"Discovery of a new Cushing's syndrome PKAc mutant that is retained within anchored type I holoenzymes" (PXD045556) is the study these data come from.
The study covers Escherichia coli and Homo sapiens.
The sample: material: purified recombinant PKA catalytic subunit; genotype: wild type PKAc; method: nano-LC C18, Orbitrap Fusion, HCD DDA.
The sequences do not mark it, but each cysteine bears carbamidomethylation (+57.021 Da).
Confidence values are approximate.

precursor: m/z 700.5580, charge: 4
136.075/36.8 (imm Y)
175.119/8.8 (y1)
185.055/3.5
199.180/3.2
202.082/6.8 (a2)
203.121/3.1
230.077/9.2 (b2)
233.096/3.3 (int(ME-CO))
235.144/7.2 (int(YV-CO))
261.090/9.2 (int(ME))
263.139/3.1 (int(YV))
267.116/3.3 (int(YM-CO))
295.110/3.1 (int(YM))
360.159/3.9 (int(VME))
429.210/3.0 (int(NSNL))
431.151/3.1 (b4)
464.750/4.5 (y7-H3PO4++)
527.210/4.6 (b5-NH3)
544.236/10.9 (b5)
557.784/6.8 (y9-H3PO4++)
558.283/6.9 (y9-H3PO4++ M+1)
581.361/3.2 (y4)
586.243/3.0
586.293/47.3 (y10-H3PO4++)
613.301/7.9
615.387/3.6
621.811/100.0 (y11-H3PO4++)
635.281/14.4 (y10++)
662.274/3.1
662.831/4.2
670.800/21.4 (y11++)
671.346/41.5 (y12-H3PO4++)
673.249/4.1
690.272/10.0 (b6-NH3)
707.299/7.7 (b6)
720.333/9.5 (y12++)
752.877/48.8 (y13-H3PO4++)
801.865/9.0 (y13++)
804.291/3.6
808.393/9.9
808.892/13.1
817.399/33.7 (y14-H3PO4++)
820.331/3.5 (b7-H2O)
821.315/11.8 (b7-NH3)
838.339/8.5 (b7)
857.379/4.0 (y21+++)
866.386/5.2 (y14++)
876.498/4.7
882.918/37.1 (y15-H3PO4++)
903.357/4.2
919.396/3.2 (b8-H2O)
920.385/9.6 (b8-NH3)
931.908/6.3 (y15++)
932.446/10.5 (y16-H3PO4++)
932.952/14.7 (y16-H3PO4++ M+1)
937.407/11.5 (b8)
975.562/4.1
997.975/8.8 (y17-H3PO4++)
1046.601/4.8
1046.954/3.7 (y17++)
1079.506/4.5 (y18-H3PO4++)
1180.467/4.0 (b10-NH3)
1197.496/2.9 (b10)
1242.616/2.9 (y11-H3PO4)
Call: DNSNLYMVMEYVAGGEMFS[+79.9663]HLRR (99%)
Mods: phosphorylation on S19 | Elemental formula: C117H180N33O39PS3 | Theoretical neutral mass: 2798.2016 Da | Explained intensity: 89% | Bonds covered: 13 of 22